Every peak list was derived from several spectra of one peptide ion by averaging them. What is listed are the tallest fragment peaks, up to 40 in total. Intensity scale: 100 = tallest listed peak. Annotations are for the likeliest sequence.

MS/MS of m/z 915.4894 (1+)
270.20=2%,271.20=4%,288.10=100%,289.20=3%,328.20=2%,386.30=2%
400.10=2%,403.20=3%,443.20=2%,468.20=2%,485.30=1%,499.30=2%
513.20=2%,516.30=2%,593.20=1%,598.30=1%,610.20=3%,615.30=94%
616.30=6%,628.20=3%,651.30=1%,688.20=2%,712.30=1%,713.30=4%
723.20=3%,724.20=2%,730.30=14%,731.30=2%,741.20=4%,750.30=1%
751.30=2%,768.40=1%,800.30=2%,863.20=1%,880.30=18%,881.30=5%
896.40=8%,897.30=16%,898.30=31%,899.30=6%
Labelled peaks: y2 +IR = 288.10, y5 +VID = 615.30, y6 +D = 730.30, b6 = 628.20, b6-H2O = 610.20, b7-H2O = 723.20, prec-H2O = 897.30, prec-NH3 = 898.30, y5 13C = 616.30, b7-H2O 13C = 724.20, y6 13C = 731.30
Suggested sequence: GQDVIDIR
Probability: 0.99
Elemental formula: C38H66N12O14; Protein match: Citrate synthase (gltA, P0ABH7); Protein's organism: Escherichia coli

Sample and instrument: The sample is from Escherichia coli. Method used for fragmentation: CID. Expect fragment mass errors of up to 0.5 m/z.